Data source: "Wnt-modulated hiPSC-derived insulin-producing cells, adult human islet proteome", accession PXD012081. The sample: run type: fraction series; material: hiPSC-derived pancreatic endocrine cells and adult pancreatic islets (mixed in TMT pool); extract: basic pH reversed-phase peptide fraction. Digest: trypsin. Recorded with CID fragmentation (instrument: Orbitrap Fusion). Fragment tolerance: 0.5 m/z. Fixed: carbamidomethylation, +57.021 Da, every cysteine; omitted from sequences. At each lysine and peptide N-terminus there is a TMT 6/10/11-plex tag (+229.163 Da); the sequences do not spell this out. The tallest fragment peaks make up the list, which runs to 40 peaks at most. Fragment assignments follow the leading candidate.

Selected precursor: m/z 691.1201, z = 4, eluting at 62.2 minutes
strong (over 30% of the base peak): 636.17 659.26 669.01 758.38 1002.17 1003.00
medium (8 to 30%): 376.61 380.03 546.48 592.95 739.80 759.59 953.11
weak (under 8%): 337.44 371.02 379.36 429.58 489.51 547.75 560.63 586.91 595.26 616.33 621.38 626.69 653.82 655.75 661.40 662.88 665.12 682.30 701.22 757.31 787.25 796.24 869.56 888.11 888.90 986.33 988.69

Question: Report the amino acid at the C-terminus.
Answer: Lysine, written K.

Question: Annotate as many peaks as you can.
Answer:
376.61: y1 +K
546.48: y3 +GI
758.38: y5 +PD
380.03: y5++
659.26: y10++
592.95: b11+++
953.11: b12++ +E
669.01: b13+++ +V
739.80: b15+++ +PD

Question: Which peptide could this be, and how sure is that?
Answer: RDCAVKPCQSDEVPDGIK - 99%

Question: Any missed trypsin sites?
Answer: 1 missed: after R1.

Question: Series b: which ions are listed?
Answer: b11, b12, b13 and b15.

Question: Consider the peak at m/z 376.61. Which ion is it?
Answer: That's y1 at m/z 376.61, in other words the last residue (K), charge 1+.

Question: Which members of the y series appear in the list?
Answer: y1, y3, y5 and y10.